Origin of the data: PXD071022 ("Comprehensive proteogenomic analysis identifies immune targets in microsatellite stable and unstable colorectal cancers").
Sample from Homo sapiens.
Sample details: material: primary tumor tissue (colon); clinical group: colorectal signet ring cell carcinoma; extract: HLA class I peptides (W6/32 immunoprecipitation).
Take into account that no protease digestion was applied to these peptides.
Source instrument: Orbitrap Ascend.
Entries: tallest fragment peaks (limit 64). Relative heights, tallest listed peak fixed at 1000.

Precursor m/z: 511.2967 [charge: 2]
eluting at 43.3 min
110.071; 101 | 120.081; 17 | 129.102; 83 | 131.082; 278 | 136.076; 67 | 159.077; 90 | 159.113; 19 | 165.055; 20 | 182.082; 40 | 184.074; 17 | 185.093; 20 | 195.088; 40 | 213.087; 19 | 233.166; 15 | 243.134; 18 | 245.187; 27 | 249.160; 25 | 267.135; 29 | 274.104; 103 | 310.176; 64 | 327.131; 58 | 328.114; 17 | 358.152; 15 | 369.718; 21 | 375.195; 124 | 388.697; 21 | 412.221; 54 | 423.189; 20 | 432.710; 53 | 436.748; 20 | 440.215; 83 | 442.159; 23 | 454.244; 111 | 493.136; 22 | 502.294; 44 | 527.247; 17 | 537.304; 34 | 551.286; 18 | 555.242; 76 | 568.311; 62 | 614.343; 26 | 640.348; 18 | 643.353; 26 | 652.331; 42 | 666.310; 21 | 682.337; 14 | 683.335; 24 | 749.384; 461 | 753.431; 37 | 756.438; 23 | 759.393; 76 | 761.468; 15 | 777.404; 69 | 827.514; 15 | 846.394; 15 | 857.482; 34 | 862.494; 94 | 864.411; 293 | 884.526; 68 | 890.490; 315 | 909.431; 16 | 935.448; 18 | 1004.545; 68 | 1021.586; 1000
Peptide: HGYKKYLL
Match probability: 0.99
Modifications: none; Formula: C50H76N12O11; Calculated mass: 1020.5757 Da; Error: +3.1 ppm; Matched intensity: 41%; Bonds covered: 6 of 7; Protein match: Twinfilin-1 (TWF1, Q12792); Protein positions: 132-139; Protein's organism: Homo sapiens; Neutral mass: 1020.579 Da; Stretches of unproven order: none
Annotation: 245.19 = y2, 884.53 = y7, 195.09 = b2, 358.15 = b3, 614.34 = b5, 777.40 = b6, 890.49 = b7, 759.39 = b6-H2O, 436.75 = b7-H2O²⁺, 862.49 = a7, 502.29 = precursor-H2O²⁺, 1021.59 = precursor, 110.07 = imm(H), 136.08 = imm(Y)
Likely also present: SADPDNLKY/2 at m/z 511.74, with 159.08 = b2, 182.08 = y1, 274.10 = b3, 310.18 = y2, 537.30 = y4, 652.33 = y5, 749.38 = y6, 864.41 = y7, 935.45 = y8